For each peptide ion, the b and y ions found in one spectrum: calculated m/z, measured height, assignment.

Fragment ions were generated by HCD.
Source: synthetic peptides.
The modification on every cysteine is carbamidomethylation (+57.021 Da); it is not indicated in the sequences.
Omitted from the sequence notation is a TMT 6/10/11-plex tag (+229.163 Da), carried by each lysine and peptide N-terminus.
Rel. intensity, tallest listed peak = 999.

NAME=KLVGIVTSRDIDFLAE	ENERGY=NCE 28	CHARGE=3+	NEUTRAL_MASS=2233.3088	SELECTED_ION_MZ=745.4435
peak_mz	rel_int	Ion
148.060	225	y1
219.098	700	y2
332.182	75	y3
400.294	474	b3++
428.805	125	b4++
485.347	200	b5++
534.881	200	b6++
585.405	225	b7++
821.027	125	b11++
878.540	350	b12++
952.074	500	b13++
1008.617	999	b14++
1044.135	250	b15++
1166.569	100	y10
1265.637	125	y11

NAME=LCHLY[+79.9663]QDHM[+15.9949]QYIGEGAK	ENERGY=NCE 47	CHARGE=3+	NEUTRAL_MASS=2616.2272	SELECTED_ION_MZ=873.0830
peak_mz	rel_int	Ion
320.676	270	b3++
343.254	450	b1
376.276	579	y1
377.218	220	b4++
447.313	170	y2
498.732	290	b5++
503.285	829	b2
504.334	440	y3
562.762	80	b6++
620.275	300	b7++
633.377	150	y4
640.344	999	b3
688.805	140	b8++
690.398	529	y5
753.428	430	b4
803.482	200	y6
966.546	80	y7
996.458	140	b5
1094.604	30	y8
1239.543	240	b7